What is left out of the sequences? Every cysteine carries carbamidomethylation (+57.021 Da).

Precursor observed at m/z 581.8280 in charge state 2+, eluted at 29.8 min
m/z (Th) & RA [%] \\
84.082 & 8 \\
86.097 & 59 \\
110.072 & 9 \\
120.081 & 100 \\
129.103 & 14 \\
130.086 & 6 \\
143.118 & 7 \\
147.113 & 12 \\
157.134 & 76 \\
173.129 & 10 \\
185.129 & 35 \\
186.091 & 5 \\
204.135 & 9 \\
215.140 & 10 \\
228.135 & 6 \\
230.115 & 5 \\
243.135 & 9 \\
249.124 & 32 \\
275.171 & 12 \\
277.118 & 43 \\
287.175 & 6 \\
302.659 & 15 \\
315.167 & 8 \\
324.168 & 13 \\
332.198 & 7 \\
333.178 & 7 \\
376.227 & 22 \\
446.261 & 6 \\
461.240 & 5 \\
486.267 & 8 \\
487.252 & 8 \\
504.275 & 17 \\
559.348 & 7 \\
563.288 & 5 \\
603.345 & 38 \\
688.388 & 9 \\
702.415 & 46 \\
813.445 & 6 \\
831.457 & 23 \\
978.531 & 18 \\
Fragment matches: y1 +K (147.113), y3 +GA (275.171), y5 +QT (504.275), y6 +V (603.345), y7 +V (702.415), y8 +E (831.457), y9 +F (978.531), b2 +AL (185.129), b3 +F (332.198), b4 +E (461.240), y1-18 (129.103), y1-17 (130.086), y5-18 (486.267), y5-17 (487.252), y8-18 (813.445), a2 (157.134), internal VQ (228.135), internal QT (230.115), internal FE-28 (249.124), internal FE (277.118), Imm-K-17 (84.082), Imm-L/I (86.097), Imm-F (120.081)
Likeliest peptide: ALFEVVQTGAK
Chance of being right: 99%
PTMs: none; Chemical formula: C53H87N13O16; Calculated mass: 1161.6394 Da; Precursor error: +1.8 ppm; Explained intensity: 79%; Bond coverage: 7 of 10; Observed mass: 1161.641 Da; Residues whose order the peaks leave open: A1-L2, Q7-T8, G9-A10

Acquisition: The specimen is from Echinococcus multilocularis. Sample conditions: material: metacestode vesicle tissue; method: nanoLC C18, Q Exactive, data-dependent label-free. The proteins underwent trypsin digestion. The technique used to fragment the peptides was HCD.